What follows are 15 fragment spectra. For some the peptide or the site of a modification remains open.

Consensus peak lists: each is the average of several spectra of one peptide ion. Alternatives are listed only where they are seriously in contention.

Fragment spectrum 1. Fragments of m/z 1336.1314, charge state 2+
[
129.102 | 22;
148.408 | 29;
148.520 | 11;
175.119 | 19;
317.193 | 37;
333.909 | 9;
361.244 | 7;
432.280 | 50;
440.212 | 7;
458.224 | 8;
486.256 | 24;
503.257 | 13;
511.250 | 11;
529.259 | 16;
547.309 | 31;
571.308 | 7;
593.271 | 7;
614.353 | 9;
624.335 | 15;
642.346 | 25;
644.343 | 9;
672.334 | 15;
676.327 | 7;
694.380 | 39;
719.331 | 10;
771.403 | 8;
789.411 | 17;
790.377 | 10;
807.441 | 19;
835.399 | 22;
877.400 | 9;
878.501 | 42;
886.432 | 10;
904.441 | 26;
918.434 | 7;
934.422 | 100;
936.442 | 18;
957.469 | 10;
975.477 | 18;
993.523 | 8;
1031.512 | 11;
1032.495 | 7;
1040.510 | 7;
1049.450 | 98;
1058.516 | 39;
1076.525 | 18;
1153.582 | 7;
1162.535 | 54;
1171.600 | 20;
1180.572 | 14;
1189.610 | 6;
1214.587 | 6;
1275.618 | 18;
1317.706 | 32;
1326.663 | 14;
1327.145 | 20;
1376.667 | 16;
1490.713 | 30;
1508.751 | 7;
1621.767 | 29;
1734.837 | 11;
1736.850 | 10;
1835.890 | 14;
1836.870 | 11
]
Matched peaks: 175.119 [y1 +R], 317.193 [y3 +AA], 503.257 [y5 +AD], 719.331 [y7 +SE], 877.400 [y9 +SA], 934.422 [y10 +G], 1049.450 [y11 +N(+0.98)], 1162.535 [y12 +I], 1275.618 [y13 +I], 1376.667 [y14 +T], 1836.870 [y18], 486.256 [b4], 672.334 [b5 +W], 835.399 [b6 +Y], 936.442 [b7 +T], 1180.572 [b9 +LM], 918.434 [b7-H2O], 1031.512 [b8-H2O], 1032.495 [b8-NH3], 644.343 [a5], 593.271 [int KDWY]
Best hit: IEKDWYTLMN(+0.98)TIIN(+0.98)GSASEADAAR, 0.99
Share of listed intensity explained: 41%
Organism: Escherichia coli

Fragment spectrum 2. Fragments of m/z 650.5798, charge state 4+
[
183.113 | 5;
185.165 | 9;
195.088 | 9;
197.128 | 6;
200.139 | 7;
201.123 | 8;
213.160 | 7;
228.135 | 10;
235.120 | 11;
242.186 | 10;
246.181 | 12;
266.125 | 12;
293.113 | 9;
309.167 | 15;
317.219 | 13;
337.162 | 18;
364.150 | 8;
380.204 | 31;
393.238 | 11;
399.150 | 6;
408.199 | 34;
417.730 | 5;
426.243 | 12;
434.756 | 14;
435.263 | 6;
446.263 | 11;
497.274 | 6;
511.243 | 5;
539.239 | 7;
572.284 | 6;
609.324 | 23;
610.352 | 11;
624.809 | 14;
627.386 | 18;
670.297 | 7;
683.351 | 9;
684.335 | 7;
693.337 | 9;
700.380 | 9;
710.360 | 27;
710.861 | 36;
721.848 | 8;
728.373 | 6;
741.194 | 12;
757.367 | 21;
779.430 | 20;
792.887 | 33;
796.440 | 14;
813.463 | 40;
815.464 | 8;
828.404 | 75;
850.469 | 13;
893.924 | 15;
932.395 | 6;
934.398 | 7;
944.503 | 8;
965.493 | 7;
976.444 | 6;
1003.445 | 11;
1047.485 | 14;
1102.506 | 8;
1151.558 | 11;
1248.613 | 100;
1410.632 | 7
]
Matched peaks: 246.181 [y2 +VK], 317.219 [y3 +A], 446.263 [y4 +E], 609.324 [y5 +Y], 779.430 [y7 +GL], 850.469 [y8 +A], 965.493 [y9 +D], 1151.558 [y11 +GE], 1248.613 [y12 +P], 624.809 [y12^2], 693.337 [y13^2 +H], 721.848 [y14^2 +G], 757.367 [y15^2 +A], 792.887 [y16^2 +A], 828.404 [y17^2 +A], 893.924 [y18^2 +M], 242.186 [b2 +IK], 627.386 [b6], 813.463 [b7 +W], 944.503 [b8 +M], 684.335 [y13-H2O^2], 610.352 [b6-NH3], 796.440 [b7-NH3], 183.113 [int LS-H2O], 195.088 [int GH], 201.123 [int LS], 235.120 [int HP], 266.125 [int AGH], 293.113 [int YE], 337.162 [int AAGH], 364.150 [int YEA], 399.150 [int PGED]
Best hit: IKLSANWMAAAGHPGEDAGLYEAVK, 0.99
Share of listed intensity explained: 61%
Organism: Escherichia coli

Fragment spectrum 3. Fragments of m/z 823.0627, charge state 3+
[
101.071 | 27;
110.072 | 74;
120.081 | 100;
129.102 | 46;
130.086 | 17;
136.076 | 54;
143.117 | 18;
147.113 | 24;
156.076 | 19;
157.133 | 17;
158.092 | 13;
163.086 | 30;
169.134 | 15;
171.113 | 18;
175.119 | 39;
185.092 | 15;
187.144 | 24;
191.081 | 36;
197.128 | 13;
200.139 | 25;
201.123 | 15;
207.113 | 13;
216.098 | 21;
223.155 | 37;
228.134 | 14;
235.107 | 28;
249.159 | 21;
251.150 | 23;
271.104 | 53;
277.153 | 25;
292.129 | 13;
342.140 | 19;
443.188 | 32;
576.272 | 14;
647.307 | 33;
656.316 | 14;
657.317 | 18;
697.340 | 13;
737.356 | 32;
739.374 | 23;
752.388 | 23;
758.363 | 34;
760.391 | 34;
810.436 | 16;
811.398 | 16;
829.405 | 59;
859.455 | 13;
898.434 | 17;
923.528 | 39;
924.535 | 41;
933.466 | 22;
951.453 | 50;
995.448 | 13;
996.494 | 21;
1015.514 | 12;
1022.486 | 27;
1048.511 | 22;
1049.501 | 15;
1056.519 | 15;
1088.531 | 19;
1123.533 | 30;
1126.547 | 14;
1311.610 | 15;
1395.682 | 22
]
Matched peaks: 271.104 [y2 +HD], 342.140 [y3 +A], 443.188 [y4 +T], 657.317 [y6 +TI], 758.363 [y7 +T], 829.405 [y8 +A], 1056.519 [y10 +NI], 737.356 [b7], 933.466 [b9 +PV], 1048.511 [b10 +D], 811.398 [y8-H2O], 110.072 [imm. H], 120.081 [imm. F], 1049.501 [b10 M+1]
Best hit: IENATHAPVDFDTNIATTITAHD, 0.90
Share of listed intensity explained: 31%
Organism: Escherichia coli

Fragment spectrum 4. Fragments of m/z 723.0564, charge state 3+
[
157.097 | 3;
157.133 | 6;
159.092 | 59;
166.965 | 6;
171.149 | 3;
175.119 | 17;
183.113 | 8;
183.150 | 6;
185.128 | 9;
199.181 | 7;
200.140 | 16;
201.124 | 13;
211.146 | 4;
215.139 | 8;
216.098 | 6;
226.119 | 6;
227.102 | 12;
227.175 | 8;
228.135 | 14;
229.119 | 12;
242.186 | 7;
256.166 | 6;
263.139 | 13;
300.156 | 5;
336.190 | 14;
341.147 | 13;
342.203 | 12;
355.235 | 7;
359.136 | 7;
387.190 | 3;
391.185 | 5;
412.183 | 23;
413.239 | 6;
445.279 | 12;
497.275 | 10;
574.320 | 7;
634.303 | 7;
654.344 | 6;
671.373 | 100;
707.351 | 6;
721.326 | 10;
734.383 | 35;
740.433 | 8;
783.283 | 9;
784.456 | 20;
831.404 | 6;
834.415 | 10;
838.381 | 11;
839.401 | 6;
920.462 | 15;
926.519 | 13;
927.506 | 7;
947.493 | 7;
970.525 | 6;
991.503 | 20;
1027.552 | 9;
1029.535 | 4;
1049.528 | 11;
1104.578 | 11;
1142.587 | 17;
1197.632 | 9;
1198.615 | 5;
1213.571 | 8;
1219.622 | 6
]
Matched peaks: 445.279 [y4], 574.320 [y5 +E], 671.373 [y6 +P], 336.190 [y6^2], 784.456 [y7 +L], 970.525 [y8 +W], 1027.552 [y9 +G], 1142.587 [y10 +D], 242.186 [b2 +IK], 740.433 [b7], 926.519 [b8 +W], 1197.632 [b11 +VDG], 654.344 [y6-NH3], 256.166 [int VVG], 341.147 [int PEN], 359.136 [int DGW], 412.183 [int PENA], 159.092 [imm. W], 927.506 [b8 M+1]
Best hit: IKVVGDQWVDGWLPENALK, 0.99
Share of listed intensity explained: 45%
Organism: Escherichia coli

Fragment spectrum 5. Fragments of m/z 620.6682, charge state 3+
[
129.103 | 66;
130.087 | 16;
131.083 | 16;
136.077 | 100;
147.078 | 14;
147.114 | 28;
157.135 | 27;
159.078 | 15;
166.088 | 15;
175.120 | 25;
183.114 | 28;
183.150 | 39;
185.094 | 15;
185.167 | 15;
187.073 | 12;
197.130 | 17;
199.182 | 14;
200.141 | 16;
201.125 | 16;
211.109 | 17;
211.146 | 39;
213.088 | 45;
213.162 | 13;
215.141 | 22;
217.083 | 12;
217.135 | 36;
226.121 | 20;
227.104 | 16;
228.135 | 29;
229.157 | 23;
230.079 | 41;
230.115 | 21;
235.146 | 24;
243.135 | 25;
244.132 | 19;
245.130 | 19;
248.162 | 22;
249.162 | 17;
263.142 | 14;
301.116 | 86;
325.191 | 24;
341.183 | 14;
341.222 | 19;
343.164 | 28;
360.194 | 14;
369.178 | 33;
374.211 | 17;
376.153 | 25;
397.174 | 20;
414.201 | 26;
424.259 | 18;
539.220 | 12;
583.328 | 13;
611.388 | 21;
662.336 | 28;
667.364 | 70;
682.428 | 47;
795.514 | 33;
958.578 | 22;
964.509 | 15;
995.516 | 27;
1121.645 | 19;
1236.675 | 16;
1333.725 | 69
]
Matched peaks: 147.114 [y1 +K], 248.162 [y2 +T], 611.388 [y5 +HLL], 682.428 [y6 +A], 795.514 [y7 +I], 958.578 [y8 +Y], 1121.645 [y9 +Y], 1236.675 [y10 +D], 1333.725 [y11 +P], 667.364 [y11^2], 228.135 [b2 +IN], 343.164 [b3 +D], 414.201 [b4 +A], 129.103 [y1-H2O], 130.087 [y1-NH3], 229.157 [y4-NH3^2], 211.109 [b2-NH3], 397.174 [b4-NH3], 200.141 [a2], 301.116 [int NDA], 376.153 [int PDY], 539.220 [int PDYY], 136.077 [imm. Y]
Best hit: INDAIPDYYIAHLLTK, 0.99
Share of listed intensity explained: 48%

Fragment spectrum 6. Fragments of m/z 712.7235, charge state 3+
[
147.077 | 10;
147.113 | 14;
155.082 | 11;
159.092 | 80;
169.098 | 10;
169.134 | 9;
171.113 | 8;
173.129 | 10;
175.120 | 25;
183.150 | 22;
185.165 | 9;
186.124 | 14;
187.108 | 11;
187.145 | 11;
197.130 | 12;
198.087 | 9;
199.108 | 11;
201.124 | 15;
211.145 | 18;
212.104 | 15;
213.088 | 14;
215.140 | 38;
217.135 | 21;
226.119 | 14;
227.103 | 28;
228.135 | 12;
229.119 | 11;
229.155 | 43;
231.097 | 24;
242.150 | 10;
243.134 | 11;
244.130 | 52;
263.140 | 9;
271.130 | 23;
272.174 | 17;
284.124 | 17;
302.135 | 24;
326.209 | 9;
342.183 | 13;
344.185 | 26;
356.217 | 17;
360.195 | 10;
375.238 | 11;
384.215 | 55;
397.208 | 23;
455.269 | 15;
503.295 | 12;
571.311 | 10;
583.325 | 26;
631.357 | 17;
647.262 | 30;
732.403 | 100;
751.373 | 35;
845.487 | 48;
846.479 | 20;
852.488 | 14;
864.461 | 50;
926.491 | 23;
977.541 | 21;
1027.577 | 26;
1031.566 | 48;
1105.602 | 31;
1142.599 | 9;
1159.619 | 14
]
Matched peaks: 175.120 [y1 +R], 375.238 [y3 +TV], 503.295 [y4 +Q], 631.357 [y5 +Q], 732.403 [y6 +T], 845.487 [y7 +I], 1031.566 [y8 +W], 1159.619 [y9 +Q], 228.135 [b2 +IN], 751.373 [b7], 864.461 [b8 +I], 977.541 [b9 +L], 1105.602 [b10 +Q], 1142.599 [y9-NH3], 571.311 [y9-H2O^2], 159.092 [imm. W], 846.479 [y7 M+1]
Best hit: INVHTADILQWITQQTVR, 0.99
Share of listed intensity explained: 39%

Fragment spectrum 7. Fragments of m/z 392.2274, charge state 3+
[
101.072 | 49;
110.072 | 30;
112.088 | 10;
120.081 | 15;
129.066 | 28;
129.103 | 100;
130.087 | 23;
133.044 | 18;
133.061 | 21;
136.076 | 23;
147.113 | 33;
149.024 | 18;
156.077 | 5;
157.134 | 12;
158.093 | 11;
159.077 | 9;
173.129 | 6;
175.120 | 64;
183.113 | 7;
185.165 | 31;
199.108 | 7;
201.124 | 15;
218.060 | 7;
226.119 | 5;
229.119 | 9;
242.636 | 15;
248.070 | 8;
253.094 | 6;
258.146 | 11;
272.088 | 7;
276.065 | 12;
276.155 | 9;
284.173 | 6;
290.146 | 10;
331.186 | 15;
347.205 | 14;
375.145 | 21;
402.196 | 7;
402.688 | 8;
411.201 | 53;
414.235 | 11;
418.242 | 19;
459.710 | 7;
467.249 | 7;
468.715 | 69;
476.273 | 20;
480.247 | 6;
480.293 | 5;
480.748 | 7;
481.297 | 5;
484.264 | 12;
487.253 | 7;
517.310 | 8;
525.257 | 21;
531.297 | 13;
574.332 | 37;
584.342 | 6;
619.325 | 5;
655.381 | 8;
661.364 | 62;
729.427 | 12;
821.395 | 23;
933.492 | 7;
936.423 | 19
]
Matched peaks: 147.113 [y1 +K], 276.155 [y2 +E], 476.273 [y4 +SL], 933.492 [y8], 467.249 [y8^2], 531.297 [y9^2 +K], 129.103 [y1-H2O], 130.087 [y1-NH3], 258.146 [y2-H2O]
Best hit: IKDDKVSLEK, 0.90
Share of listed intensity explained: 19%
Organism: Escherichia coli

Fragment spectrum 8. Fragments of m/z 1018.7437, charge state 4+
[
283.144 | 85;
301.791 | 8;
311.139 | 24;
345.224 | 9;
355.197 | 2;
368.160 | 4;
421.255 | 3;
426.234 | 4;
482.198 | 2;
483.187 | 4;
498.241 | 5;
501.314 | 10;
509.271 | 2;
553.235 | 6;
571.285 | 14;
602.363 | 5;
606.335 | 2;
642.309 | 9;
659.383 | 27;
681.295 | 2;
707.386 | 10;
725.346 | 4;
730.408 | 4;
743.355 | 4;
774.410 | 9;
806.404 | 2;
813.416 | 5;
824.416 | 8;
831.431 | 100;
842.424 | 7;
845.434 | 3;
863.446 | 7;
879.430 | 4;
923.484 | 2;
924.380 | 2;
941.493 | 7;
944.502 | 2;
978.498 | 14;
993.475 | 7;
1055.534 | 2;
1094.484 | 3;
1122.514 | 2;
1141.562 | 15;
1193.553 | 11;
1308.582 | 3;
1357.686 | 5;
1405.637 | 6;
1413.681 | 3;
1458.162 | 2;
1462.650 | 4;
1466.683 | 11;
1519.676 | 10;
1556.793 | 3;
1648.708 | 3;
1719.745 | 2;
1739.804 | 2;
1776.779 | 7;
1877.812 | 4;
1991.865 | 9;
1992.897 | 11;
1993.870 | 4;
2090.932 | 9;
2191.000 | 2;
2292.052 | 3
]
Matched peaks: 421.255 [y3 +FVR], 606.335 [y5 +GQ], 707.386 [y6 +T], 879.430 [y8 +GD], 993.475 [y9 +N], 1122.514 [y10 +E], 1193.553 [y11 +A], 1308.582 [y12 +D], 1405.637 [y13 +P], 1462.650 [y14 +G], 1519.676 [y15 +G], 1648.708 [y16 +E], 1719.745 [y17 +A], 1776.779 [y18 +G], 1877.812 [y19 +T], 2191.000 [y22 +VVN(+0.98)], 2292.052 [y23 +T], 941.493 [b18^2], 774.410 [b15-NH3^2]
Best hit: IN(+0.98)DKGWQVVKPGAVATDTVVN(+0.98)TGAEGGPDAENGDTGQFVR, 0.90
Share of listed intensity explained: 18%

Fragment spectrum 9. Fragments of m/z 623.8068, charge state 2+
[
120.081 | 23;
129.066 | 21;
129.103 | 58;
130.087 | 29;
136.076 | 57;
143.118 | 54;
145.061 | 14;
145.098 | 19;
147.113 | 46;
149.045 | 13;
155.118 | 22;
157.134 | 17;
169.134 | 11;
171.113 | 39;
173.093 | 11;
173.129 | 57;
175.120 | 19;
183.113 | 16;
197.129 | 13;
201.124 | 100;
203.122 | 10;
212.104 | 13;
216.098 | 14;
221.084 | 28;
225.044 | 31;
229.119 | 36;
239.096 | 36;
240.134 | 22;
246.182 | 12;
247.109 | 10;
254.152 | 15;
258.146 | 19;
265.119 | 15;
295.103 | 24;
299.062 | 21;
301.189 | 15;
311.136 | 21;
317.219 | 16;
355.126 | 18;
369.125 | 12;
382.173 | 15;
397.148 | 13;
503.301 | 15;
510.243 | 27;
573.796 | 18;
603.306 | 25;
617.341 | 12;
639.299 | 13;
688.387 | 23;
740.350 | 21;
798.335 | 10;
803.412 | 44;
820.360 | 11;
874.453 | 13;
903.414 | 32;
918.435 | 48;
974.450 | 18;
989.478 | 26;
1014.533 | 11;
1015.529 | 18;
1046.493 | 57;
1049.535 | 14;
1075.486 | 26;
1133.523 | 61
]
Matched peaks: 147.113 [y1 +K], 246.182 [y2 +V], 317.219 [y3 +A], 503.301 [y4 +W], 617.341 [y5 +N], 688.387 [y6 +A], 803.412 [y7 +D], 918.435 [y8 +D], 989.478 [y9 +A], 1046.493 [y10 +G], 1133.523 [y11 +S], 201.124 [b2 +IS], 258.146 [b3 +G], 129.103 [y1-H2O], 130.087 [y1-NH3], 183.113 [b2-H2O], 240.134 [b3-H2O], 173.129 [a2], 216.098 [int SGA]
Best hit: ISGADDANWAVK, 0.99
Share of listed intensity explained: 42%

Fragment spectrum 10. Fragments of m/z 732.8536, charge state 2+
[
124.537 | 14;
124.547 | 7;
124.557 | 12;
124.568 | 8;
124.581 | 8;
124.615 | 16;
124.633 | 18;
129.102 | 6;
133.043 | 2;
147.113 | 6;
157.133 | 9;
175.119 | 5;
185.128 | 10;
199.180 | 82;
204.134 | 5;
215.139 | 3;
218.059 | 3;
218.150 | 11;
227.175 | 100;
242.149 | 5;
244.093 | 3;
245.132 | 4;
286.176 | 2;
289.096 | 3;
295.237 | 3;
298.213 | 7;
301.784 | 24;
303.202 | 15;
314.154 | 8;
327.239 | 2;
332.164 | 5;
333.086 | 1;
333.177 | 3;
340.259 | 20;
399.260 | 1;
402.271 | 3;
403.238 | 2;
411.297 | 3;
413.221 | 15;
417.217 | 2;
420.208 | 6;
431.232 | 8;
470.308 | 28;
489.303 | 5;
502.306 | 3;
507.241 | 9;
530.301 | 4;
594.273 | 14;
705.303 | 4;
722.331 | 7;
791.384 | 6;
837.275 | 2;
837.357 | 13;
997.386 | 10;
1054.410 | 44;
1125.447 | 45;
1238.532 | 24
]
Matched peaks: 147.113 [y1 +K], 218.150 [y2 +A], 333.177 [y3 +D], 420.208 [y4 +S], 507.241 [y5 +S], 594.273 [y6 +S], 722.331 [y7 +Q], 837.357 [y8 +D], 997.386 [y9 +C(+57.02)], 1054.410 [y10 +G], 1125.447 [y11 +A], 1238.532 [y12 +L], 227.175 [b2 +IL], 340.259 [b3 +L], 411.297 [b4 +A], 129.102 [y1-H2O], 705.303 [y7-NH3], 199.180 [a2], 157.133 [int LA-CO], 185.128 [int LA], 218.059 [int GC(+57.02)], 242.149 [int LAG], 244.093 [int DQ], 289.096 [int AGC(+57.02)], 298.213 [int LLA], 333.086 [int GC(+57.02)D], 133.043 [imm. C(cam)]
Best hit: ILLAGC(+57.02)DQSSSDAK, 0.99
Share of listed intensity explained: 65%
Organism: Escherichia coli

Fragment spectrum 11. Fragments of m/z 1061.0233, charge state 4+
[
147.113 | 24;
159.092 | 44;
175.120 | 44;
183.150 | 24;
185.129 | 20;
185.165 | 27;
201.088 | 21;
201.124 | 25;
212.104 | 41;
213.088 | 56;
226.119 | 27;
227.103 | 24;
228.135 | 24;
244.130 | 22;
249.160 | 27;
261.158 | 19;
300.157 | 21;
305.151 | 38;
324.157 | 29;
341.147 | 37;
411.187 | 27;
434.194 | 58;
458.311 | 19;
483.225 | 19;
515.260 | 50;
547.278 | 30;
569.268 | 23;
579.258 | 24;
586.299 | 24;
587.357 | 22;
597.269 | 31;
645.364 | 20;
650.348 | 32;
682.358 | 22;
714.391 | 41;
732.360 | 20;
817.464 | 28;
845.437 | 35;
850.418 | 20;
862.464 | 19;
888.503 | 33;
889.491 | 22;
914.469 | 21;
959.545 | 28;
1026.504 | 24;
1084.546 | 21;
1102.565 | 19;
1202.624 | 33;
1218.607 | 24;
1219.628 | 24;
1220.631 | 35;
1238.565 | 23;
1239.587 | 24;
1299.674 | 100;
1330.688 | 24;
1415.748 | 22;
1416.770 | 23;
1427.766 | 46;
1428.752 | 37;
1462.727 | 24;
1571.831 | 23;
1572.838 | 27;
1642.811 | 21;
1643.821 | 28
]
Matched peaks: 175.120 [y1 +R], 458.311 [y4 +LLG], 587.357 [y5 +E], 817.464 [y7 +MV], 888.503 [y8 +A], 959.545 [y9 +A], 1202.624 [y12 +GGE], 1299.674 [y13 +P], 650.348 [y13^2], 1238.565 [y24^2], 732.360 [b7], 845.437 [b8 +L], 1102.565 [b10 +KE], 1571.831 [b14], 1084.546 [b10-H2O], 1462.727 [b27-H2O^2], 212.104 [int PGG], 324.157 [int PPE], 341.147 [int PGGE], 411.187 [int PPES], 483.225 [int PGGEAA], 159.092 [imm. W], 889.491 [y8 M+1], 1572.838 [b14 M+1]
Best hit: KAGWMSALKEQDIIPPESW(+15.99)IGAGTPDM(+15.99)PGGEAAMVELLGR, 0.75 / KAGWMSALKEQDIIPPESWIGAGTP(+15.99)DM(+15.99)PGGEAAMVELLGR, 0.05 / KAGWM(+15.99)SALKEQDIIPPESWIGAGTPDM(+15.99)PGGEAAMVELLGR, 0.05
Organism: Escherichia coli

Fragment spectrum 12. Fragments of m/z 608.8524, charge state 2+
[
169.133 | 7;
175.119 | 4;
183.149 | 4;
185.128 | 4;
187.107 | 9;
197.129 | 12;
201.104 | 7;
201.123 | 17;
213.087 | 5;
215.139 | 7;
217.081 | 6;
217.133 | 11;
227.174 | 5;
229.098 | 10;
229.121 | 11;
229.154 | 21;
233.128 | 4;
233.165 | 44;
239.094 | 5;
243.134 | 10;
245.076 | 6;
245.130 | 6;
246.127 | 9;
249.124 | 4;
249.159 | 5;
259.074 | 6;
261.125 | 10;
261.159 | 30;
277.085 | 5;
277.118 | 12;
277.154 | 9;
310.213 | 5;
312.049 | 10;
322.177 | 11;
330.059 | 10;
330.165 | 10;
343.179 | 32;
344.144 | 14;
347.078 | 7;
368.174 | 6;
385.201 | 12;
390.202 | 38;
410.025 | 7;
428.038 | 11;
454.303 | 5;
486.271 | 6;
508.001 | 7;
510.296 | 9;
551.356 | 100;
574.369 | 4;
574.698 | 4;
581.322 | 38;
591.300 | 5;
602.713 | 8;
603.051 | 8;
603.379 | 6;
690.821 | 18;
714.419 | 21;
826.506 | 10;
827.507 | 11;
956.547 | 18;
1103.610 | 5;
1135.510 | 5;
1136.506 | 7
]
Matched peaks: 229.154 [y2 +PL], 454.303 [y4 +PK], 551.356 [y5 +P], 714.419 [y6 +Y], 827.507 [y7 +I], 956.547 [y8 +E], 1103.610 [y9 +F], 261.159 [b2 +IF], 390.202 [b3 +E], 486.271 [b8-NH3^2], 233.165 [a2]
Best hit: IFEIYPPKPL, 0.99
Share of listed intensity explained: 39%
Organism: Escherichia coli

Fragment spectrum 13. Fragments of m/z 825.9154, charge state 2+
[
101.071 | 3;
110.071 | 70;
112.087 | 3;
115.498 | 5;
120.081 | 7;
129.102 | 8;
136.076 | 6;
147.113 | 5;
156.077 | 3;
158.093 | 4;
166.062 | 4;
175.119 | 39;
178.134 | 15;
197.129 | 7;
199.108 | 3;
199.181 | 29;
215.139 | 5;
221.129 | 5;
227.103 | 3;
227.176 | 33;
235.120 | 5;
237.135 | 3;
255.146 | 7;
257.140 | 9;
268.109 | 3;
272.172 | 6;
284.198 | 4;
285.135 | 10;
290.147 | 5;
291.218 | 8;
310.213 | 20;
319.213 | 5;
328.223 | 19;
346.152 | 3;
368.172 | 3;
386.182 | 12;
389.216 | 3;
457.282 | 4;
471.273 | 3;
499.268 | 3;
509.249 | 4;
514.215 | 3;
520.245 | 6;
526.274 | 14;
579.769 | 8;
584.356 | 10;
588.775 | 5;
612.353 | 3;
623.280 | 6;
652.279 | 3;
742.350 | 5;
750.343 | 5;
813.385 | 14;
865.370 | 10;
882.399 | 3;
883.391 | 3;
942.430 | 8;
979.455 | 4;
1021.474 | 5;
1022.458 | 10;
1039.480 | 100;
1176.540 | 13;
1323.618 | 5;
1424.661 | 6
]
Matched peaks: 175.119 [y1 +R], 290.147 [y2 +D], 389.216 [y3 +V], 526.274 [y4 +H], 742.350 [y6 +SE], 813.385 [y7 +A], 942.430 [y8 +E], 1039.480 [y9 +P], 520.245 [y9^2], 1176.540 [y10 +H], 588.775 [y10^2], 1323.618 [y11 +F], 1424.661 [y12 +T], 227.176 [b2 +II], 328.223 [b3 +T], 612.353 [b5 +FH], 158.093 [y1-NH3], 509.249 [y4-NH3], 1021.474 [y9-H2O], 1022.458 [y9-NH3], 579.769 [y10-H2O^2], 310.213 [b3-H2O], 457.282 [b4-H2O], 199.181 [a2], 584.356 [a5], 197.129 [int IT-H2O], 199.108 [int PE-CO], 215.139 [int IT], 227.103 [int PE], 235.120 [int HP], 237.135 [int HV], 257.140 [int FH-CO], 285.135 [int FH], 368.172 [int TFH-H2O], 386.182 [int TFH], 499.268 [int ITFH], 514.215 [int PEASE], 110.071 [imm. H], 112.087 [imm. R-NH3], 120.081 [imm. F]
Best hit: IITFHPEASEHVDR, 0.99
Share of listed intensity explained: 80%
Organism: Escherichia coli

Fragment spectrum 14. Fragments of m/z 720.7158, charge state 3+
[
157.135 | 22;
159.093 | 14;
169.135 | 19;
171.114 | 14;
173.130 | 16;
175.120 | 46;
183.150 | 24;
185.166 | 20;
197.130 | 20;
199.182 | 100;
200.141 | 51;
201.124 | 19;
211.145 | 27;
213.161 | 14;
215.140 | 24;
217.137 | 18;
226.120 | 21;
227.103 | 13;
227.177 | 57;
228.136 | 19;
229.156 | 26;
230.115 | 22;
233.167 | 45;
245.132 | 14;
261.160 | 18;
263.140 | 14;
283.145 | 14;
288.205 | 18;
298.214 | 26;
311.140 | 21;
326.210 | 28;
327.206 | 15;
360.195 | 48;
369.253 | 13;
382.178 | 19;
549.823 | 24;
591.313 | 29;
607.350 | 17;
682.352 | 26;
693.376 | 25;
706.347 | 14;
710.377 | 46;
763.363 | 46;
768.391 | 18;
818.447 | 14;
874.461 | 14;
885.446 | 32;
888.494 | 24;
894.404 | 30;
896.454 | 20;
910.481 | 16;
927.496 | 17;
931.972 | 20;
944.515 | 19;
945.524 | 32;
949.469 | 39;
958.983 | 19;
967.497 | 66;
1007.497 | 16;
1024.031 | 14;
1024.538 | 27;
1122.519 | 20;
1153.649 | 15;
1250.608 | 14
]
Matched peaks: 175.120 [y1 +R], 288.205 [y2 +L], 591.313 [y5 +SSE], 706.347 [y6 +N(+0.98)], 763.363 [y7 +G], 894.404 [y8 +M], 1007.497 [y9 +L], 1122.519 [y10 +D], 1250.608 [y11 +K], 682.352 [y12^2 +L], 896.454 [y16^2], 931.972 [y17^2 +A], 967.497 [y18^2 +A], 1024.031 [y19^2 +L], 227.177 [b2 +IL], 298.214 [b3 +A], 369.253 [b4 +A], 958.983 [y18-NH3^2], 199.182 [a2], 1024.538 [y19^2 M+1]
Best hit: ILAATQQALKDLMGN(+0.98)SSELR, 0.99
Share of listed intensity explained: 39%
Organism: Escherichia coli

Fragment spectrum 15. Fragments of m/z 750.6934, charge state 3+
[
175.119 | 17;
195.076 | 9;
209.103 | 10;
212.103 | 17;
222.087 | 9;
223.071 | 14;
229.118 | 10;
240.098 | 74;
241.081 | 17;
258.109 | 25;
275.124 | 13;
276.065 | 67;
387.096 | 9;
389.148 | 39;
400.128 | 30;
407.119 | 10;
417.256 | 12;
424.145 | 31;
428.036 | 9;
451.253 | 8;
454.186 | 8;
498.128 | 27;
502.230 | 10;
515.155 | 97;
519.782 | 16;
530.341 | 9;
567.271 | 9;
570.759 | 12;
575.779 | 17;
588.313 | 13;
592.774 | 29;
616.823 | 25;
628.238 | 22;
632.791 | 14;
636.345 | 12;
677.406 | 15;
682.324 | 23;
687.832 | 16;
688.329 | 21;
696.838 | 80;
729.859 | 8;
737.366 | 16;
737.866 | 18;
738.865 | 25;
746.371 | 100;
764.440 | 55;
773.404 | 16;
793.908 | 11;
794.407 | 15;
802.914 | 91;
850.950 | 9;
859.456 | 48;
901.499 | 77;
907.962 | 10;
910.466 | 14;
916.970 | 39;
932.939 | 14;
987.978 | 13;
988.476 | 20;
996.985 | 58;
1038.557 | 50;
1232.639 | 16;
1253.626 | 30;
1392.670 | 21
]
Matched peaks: none made
Best hit: not identified

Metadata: The analysed material came from Escherichia coli. These are HCD spectra.